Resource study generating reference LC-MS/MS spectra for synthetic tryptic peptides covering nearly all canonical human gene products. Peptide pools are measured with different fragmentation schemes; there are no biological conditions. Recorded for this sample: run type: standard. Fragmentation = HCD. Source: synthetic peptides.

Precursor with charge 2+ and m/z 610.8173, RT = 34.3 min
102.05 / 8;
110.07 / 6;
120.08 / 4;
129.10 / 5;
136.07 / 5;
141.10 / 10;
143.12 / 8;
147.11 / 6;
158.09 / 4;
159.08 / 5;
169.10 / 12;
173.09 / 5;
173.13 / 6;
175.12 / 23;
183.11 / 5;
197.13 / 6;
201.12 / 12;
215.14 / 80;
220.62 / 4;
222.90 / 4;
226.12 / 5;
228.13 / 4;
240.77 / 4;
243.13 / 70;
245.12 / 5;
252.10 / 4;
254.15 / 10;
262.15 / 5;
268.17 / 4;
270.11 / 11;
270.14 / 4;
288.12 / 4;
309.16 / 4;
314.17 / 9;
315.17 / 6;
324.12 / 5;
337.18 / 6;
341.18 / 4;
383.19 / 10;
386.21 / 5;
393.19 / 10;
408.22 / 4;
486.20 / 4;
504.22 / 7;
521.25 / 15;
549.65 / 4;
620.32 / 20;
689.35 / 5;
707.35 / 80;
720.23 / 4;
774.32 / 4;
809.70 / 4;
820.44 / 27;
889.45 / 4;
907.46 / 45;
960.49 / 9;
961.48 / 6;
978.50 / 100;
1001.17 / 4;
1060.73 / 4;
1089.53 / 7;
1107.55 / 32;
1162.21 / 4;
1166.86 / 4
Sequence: IEASLSVQMSR
Assignment confidence: 99%
Runners-up: none close
Chemical formula: C50H89N15O18S; Calculated monoisotopic mass: 1219.6231 Da; Error: -2.5 ppm; Intensity explained: 76%; Bonds covered: 10 of 10; Neutral mass: 1219.620 Da; Order taken from the database: none
What each peak is: 102.05 imm E; 158.09 y1-NH3+; 159.08 internal AS; 173.13 internal SL-CO; 175.12 y1+; 183.11 internal SL-H2O; 201.12 internal SL; 215.14 a2+; 243.13 b2+; 245.12 y2-NH3+; 262.15 y2+; 314.17 b3+; 315.17 internal SVQ; 383.19 b4-H2O+; 393.19 y3+; 504.22 y4-NH3+; 521.25 y4+; 620.32 y5+; 689.35 y6-H2O+; 707.35 y6+; 820.44 y7+; 889.45 y8-H2O+; 907.46 y8+; 960.49 y9-H2O+; 961.48 y9-NH3+; 978.50 y9+; 1089.53 y10-H2O+; 1107.55 y10+